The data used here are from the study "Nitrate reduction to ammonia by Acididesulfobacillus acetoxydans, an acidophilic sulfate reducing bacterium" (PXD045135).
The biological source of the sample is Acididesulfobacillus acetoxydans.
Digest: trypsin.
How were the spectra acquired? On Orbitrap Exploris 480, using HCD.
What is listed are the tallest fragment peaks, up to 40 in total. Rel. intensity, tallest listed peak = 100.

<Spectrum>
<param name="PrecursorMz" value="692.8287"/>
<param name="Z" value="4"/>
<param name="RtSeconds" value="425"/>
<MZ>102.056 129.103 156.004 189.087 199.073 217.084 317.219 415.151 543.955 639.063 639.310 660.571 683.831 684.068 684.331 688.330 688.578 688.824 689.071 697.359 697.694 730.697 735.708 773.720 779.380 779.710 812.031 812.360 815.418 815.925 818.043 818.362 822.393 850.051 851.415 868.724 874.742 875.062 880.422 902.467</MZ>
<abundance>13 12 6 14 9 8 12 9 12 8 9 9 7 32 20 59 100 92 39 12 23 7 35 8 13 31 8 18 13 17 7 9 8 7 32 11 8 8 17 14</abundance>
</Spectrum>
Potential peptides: {"ESSEMDGTKSSPAGTRETAGSRNDLGK": 0.90}
Formula: C108H182N36O47S; Calculated monoisotopic mass: 2767.2679 Da; Mass error: +6.4 ppm; Matched intensity: 80%; Backbone bonds with an ion: 10 of 26; From protein: UPF0251 protein DEACI_1024 (DEACI_1024, A0A8S0WWQ1); Protein positions: 177-203; Species: Acididesulfobacillus acetoxydans
Assigned peaks: y3 (317.22), y16^2+ (815.42), y16^3+ (543.96), y18^2+ (902.47), y21^3+ (697.36), y22^3+ (735.71), y23^3+ (779.38), y24^3+ (822.39), y25^3+ (851.42), y26^3+ (880.42), y26^4+ (660.57), b2 (217.08), b24^3+ (818.04), b26^3+ (874.74), y1-H2O (129.10), b2-H2O (199.07), b4-H2O (415.15), a1 (102.06), a2 (189.09), prec-H2O^4+ (688.33), prec-NH3^4+ (688.58), prec-NH3^4+ M+1 (688.82), prec-NH3^4+ M+2 (689.07), y21^3+ M+1 (697.69), y23^3+ M+1 (779.71), y16^2+ M+1 (815.93)